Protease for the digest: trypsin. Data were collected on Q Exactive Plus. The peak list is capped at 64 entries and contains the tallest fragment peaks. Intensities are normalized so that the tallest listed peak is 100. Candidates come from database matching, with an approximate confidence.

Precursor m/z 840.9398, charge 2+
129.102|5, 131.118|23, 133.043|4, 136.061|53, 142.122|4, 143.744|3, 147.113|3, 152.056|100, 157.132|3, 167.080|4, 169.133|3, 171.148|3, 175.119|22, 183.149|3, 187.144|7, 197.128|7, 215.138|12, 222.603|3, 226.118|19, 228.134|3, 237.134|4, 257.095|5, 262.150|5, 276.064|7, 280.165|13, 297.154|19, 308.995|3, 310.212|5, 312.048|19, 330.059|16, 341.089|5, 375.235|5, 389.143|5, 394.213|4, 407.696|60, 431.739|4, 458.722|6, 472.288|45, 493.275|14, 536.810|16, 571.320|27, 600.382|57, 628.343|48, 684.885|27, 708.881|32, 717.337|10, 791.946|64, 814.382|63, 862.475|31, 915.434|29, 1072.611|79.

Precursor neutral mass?
The m/z less the proton mass (1.00728), all multiplied by 2, is 1679.865 Da.

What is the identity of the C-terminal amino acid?
Arginine, R.

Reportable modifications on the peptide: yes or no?
Yes. To report: phosphorylation on S5.

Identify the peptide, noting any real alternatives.
LTLNS[Phospho]PIFDKPLSR, 0.99

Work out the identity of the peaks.
1072.61,y9+
791.95,precursor-H3PO4++
600.38,y5+
628.34,y11-H3PO4++
472.29,y4+
862.48,y7+
684.89,y12-H3PO4++
571.32,y10-H3PO4++
175.12,y1+
536.81,y9++
215.14,b2+
197.13,b2-H2O+
187.14,a2+
310.21,b3-H2O+
262.15,y2+
375.24,y3+
431.74,y7++
228.13,internal-LN